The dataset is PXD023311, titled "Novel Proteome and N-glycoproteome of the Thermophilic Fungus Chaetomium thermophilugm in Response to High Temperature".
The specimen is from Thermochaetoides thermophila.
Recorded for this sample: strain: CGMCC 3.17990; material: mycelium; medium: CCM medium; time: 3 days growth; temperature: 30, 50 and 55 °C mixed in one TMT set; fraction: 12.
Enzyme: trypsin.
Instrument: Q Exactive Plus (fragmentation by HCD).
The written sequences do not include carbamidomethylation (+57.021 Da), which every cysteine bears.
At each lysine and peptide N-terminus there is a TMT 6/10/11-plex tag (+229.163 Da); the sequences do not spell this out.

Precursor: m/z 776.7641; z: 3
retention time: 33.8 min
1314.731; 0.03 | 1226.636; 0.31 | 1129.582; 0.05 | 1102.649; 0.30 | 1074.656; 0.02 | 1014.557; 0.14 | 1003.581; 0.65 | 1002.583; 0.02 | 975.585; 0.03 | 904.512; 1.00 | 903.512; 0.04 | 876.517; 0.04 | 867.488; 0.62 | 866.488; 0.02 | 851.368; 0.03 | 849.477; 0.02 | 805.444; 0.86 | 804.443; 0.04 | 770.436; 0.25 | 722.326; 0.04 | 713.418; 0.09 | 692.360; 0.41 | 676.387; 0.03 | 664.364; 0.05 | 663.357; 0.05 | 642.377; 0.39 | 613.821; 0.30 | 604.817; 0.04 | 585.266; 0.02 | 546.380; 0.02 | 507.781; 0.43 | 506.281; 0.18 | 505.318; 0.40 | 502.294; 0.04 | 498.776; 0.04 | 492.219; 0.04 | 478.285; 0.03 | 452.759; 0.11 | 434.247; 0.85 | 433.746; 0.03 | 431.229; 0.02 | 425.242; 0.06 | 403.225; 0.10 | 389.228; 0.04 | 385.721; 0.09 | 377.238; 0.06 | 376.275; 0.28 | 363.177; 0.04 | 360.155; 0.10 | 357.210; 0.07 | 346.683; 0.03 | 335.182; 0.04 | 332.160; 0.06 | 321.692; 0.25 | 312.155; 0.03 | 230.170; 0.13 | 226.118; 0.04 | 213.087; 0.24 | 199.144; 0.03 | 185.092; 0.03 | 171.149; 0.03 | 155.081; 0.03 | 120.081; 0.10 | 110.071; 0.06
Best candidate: FEWLVVVPDFPGAHEK (99%)
Mods: only the fixed ones | Molecular formula: C107[13C]8H168N22[15N]2O27 | Cleavages seen: 15 of 15 | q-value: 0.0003 | Protein: C2H2-type domain-containing protein (CTHT_0063690, G0SEG7) | Protein's organism: Chaetomium thermophilum
Assigned peaks: [(904.512, "b5"), (805.444, "b4"), (434.247, "y6^2"), (1003.581, "b6"), (867.488, "y6"), (507.781, "y7^2"), (692.360, "b3"), (505.318, "y2"), (642.377, "y3"), (1226.636, "y9"), (613.821, "y9^2"), (1102.649, "b7"), (376.275, "y1"), (321.692, "y3^2"), (770.436, "y5"), (213.087, "int. PD"), (506.281, "b2"), (1014.557, "y7"), (230.170, "tag ion"), (360.155, "int. PDF"), (120.081, "immonium F"), (385.721, "y5^2"), (713.418, "y4"), (357.210, "y4^2"), (110.071, "immonium H"), (377.238, "b1"), (425.242, "y6-H2O^2"), (1129.582, "y8"), (664.364, "a3"), (663.357, "y10^2"), (363.177, "int. PGAH"), (492.219, "int. PGAHE"), (226.118, "int. PGA"), (604.817, "y9-H2O^2"), (876.517, "a5"), (498.776, "y7-H2O^2"), (312.155, "int. VPD"), (199.144, "int. VV"), (975.585, "a6"), (155.081, "int. PG"), (185.092, "int. PD-CO"), (1314.731, "b9"), (171.149, "int. VV-CO"), (478.285, "a2"), (1074.656, "a7"), (585.266, "int. PDFPGA"), (849.477, "y6-H2O")]